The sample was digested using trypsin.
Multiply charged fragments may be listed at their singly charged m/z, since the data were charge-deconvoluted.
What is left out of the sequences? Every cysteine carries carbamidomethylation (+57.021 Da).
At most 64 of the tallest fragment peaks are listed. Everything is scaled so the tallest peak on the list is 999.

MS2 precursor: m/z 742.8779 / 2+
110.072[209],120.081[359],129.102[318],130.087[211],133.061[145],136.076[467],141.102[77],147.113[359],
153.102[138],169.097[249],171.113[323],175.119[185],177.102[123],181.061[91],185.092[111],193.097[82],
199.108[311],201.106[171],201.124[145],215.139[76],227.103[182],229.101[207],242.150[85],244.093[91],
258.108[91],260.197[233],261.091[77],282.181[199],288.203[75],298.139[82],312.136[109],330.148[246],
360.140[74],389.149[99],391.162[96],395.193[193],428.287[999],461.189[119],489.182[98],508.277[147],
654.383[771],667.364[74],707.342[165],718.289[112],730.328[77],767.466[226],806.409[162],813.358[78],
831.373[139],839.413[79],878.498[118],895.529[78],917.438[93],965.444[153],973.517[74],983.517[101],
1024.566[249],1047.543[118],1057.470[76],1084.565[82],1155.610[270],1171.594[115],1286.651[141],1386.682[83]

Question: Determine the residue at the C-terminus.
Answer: K (lysine).

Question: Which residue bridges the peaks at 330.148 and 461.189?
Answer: Peak-to-peak difference 131.041; matches methionine (M), residue mass 131.040.

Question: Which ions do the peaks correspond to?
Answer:
147.113  y1 +K
260.197  y2 +I
428.287  y4 +PA
654.383  y6 +PE
767.466  y7 +L
895.529  y8 +Q
1024.566  y9 +E
1155.610  y10 +M
1286.651  y11 +M
199.108  b2 +TP
330.148  b3 +M
461.189  b4 +M
718.289  b6 +EQ
831.373  b7 +L
1057.470  b9 +PE
129.102  y1-H2O
130.087  y1-NH3
878.498  y8-NH3
312.136  b3-H2O
813.358  b7-H2O
171.113  a2
141.102  internal PA-CO
169.097  internal PA
201.106  internal PM-CO
227.103  internal PE
229.101  internal PM
242.150  internal QL
258.108  internal EQ
261.091  internal ME
282.181  internal PAI
298.139  internal EPA
360.140  internal PMM
389.149  internal MEQ
395.193  internal PEPA
489.182  internal PMME
508.277  internal PEPAI
730.328  internal PMMEQL

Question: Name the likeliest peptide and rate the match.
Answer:
* TPMMEQLPEPAIK | 0.99

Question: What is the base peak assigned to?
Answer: The annotation at m/z 428.287 is y4, which stands for the last 4 residues (PAIK), charge 1+.

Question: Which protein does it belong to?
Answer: 3-hydroxyacyl-CoA dehydrogenase type-2 (LOC118264892, A0A9R0EGY3, Spodoptera frugiperda), residues 197 to 209; it is shared, with other genes numbering 1.

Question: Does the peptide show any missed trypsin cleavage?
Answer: No missed sites.